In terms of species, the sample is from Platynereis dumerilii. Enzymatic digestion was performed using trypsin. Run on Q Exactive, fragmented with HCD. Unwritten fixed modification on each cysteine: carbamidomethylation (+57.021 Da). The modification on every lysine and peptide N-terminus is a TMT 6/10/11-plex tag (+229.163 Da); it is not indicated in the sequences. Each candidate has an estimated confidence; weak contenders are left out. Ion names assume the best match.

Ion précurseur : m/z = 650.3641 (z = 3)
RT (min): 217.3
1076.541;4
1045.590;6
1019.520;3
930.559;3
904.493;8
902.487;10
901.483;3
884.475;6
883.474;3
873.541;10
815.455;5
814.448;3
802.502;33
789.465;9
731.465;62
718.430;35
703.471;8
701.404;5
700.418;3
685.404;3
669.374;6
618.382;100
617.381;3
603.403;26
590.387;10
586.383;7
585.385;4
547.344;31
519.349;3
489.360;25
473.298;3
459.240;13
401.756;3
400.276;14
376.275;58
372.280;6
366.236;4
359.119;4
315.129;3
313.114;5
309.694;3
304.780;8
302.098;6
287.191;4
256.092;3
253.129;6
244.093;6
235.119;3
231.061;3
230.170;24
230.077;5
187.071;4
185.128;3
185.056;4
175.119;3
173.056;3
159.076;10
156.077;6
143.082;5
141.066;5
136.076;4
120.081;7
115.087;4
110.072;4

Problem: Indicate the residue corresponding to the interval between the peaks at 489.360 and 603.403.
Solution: The spacing of 114.043 matches asparagine (N), whose residue mass is 114.043.

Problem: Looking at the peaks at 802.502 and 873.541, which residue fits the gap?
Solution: The residue matching the gap of 71.039 is alanine (A), residue mass 71.037.

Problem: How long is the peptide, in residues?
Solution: Residue count: 15.

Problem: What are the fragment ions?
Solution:
y1 376.275
y2 489.360
y3 603.403
y4 718.430
y5 789.465
y6 904.493
y7 1019.520
y8 1076.541
b1 287.191
b2 400.276
b3 547.344
b4 618.382
b5 731.465
b6 802.502
b7 873.541
b8 930.559
b9 1045.590
y4-H2O 700.418
y4-NH3 701.404
a2 372.280
a3 519.349
a4 590.387
a5 703.471
AA-CO internal 115.087
AA internal 143.082
N(deam)A-CO internal 159.076
GD internal 173.056
AL internal 185.128
N(deam)A internal 187.071
DN internal 230.077
DN(deam) internal 231.061
AGD internal 244.093
DN(deam)A internal 302.098
AAGD internal 315.129
AGDN(deam) internal 359.119
Imm-F 120.081
cleaved tag 230.170

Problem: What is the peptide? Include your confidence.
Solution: GIFALAAGDN(deam)ADNLK
Certainty: confident